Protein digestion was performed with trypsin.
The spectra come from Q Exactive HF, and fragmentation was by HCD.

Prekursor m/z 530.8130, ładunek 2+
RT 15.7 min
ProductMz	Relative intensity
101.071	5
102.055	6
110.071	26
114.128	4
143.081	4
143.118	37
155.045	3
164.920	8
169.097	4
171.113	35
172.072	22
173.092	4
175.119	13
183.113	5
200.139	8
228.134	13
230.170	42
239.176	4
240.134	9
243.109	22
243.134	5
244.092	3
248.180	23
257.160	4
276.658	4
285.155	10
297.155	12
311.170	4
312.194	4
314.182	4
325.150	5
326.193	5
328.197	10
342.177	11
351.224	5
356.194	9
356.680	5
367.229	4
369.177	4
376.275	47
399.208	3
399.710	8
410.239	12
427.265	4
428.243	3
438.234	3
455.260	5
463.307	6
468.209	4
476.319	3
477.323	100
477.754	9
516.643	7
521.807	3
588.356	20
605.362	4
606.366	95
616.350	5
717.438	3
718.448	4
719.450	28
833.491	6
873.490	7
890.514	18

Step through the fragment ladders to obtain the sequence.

With m/z 530.8130 and charge 2+, the precursor has a neutral mass of 1059.611 Da.

y fragments, read from the C-terminus, starting with one water and one proton (19.018):
y1 376.275: +357.257 = K(+229.16)
y2 477.323: +101.048 = T
y3 606.366: +129.043 = E
y4 719.450: +113.084 = L/I
y5 833.491: +114.041 = N
y6 890.514: +57.023 = G
Between the last y ion and the whole peptide (MH+): 170.10 = tentatively A + V, or G + L/I, order unknown

b-ion ladder, read starting at the N-terminus, from a single proton (1.007):
b2 171.113: +170.106 = tentatively A + V, or G + L/I, order unknown
b3 228.134: +57.021 = G
b4 342.177: +114.043 = N
b5 455.260: +113.083 = L/I
Remaining mass between the last b ion and MH+ - H2O: 587.35 = a stretch of undetermined residues

Partial sequence: <170.106>GNLETK(+229.16). Any L could be I.

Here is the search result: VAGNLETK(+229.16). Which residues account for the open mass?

Gap 170.106 -> VA (170.106)
The peptide's calculated mass is 1059.613 Da.

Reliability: confident
Peak labels:
- y2, 477.323
- y3, 606.366
- y1, 376.275
- cleaved tag, 230.170
- a2, 143.118
- b2, 171.113
- y4, 719.450
- int. AGN, 243.109
- int. GN, 172.072
- y3-H2O, 588.356
- y6, 890.514
- b3, 228.134
- b4, 342.177
- int. GNL, 285.155
- int. AGNL, 356.194
- a3, 200.139
- y6-NH3, 873.490
- Imm-E, 102.055
- y5, 833.491
- b5, 455.260
- b4-NH3, 325.150
- int. LE, 243.134
- y4-H2O++, 351.224
- a5, 427.265
- a4, 314.182
- b5-NH3, 438.234
- prec-H2O++, 521.807